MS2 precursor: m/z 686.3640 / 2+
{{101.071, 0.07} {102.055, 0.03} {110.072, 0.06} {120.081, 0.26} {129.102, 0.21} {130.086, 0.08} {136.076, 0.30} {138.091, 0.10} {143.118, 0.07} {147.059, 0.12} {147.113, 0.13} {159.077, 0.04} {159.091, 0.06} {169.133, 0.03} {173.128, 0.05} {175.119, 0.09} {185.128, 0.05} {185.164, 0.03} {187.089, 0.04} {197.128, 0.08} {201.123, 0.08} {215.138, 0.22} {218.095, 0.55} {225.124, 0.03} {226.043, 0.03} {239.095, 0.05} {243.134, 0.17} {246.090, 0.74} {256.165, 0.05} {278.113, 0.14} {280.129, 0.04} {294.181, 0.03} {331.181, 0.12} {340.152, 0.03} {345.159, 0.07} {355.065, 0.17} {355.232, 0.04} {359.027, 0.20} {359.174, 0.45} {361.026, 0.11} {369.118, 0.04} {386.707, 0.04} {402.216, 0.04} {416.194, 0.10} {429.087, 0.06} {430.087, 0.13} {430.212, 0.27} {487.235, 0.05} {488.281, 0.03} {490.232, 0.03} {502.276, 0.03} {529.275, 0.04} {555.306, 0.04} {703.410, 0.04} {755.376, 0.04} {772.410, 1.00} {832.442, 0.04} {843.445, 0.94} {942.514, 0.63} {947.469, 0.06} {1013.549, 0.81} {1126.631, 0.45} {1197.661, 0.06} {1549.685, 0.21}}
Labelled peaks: 175.119 -> y1 | 772.410 -> y6 | 386.707 -> y6(2+) | 843.445 -> y7 | 942.514 -> y8 | 1013.549 -> y9 | 1126.631 -> y10 | 1197.661 -> y11 | 246.090 -> b2 | 359.174 -> b3 | 430.212 -> b4 | 529.275 -> b5 | 755.376 -> y6-17 | 555.306 -> y10-17(2+) | 147.059 -> a1 | 218.095 -> a2 | 331.181 -> a3 | 402.216 -> a4 | 169.133 -> int(PV-28) | 173.128 -> int(VT-28) | 185.128 -> int(AI) | 197.128 -> int(PV) | 201.123 -> int(VT) | 256.165 -> int(AIA) | 355.232 -> int(AIAV) | 159.091 -> Imm-W
Peptide: (carb)-MAIAVAPVTNWR 85%
Modifications: carbamylation on the N-terminus
Mass error: +0.4 ppm
Matched intensity: 66%
Bond coverage: 7 of 11
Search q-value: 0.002
Precursor neutral mass: 1370.713 Da

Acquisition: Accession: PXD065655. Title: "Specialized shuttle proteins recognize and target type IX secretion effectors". The origin of the sample is Flavobacterium johnsoniae. Experimental condition: strain: CJ1827 (streptomycin-resistant derivative of ATCC 17061); material: cell lysate; medium: Casitone Yeast Extract (CYE); extract: anti-GFP co-immunoprecipitation after DSSO cross-linking. enzyme=trypsin. Spectrometer: Q Exactive Plus. The software merged each recognised isotope cluster into one peak at charge 1.